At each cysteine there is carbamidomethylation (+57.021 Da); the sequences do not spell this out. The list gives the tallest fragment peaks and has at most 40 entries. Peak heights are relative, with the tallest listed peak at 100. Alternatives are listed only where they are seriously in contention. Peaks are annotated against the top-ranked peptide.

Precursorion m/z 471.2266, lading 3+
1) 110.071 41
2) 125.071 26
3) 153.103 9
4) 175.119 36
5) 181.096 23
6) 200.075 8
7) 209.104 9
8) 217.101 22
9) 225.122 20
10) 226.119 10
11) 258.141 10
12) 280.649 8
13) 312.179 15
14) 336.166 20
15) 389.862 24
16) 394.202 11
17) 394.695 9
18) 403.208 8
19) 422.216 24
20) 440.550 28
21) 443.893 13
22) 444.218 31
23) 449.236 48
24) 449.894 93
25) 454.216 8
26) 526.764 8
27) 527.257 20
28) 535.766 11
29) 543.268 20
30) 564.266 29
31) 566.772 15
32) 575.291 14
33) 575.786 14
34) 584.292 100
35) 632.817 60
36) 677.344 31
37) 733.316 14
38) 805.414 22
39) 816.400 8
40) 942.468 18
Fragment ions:
175.119 → y1
312.179 → y2
449.236 → y3
225.122 → y3++
564.266 → y4
677.344 → y5
805.414 → y6
403.208 → y6++
942.468 → y7
535.766 → y8++
584.292 → y9++
389.862 → y9+++
632.817 → y10++
422.216 → y10+++
394.202 → y6-H2O++
394.695 → y6-NH3++
526.764 → y8-H2O++
527.257 → y8-NH3++
575.291 → y9-H2O++
575.786 → y9-NH3++
181.096 → b2-CH4SO
543.268 → b5-CH4SO
217.101 → a2
449.894 → precursor-CH4SO+++
226.119 → int(PQ)
110.071 → immonium H
Peptide: M(+15.99)PPQHQLDHHR 99%
Chemical formula: C59H90N22O17S | Calculated mass: 1410.6575 Da | Intensity explained: 78% | Bonds covered: 10 of 10 | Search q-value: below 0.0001 | Measured neutral mass: 1410.658 Da | Order not shown by the fragments: none

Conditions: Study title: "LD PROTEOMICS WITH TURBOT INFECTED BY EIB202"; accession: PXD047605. The origin of the sample is Scophthalmus maximus. The sample: material: liver lipid droplets; time: 48 hours post-injection; treatment: PBS injection (control). enzyme=trypsin. Run on Q Exactive HF, fragmented with HCD.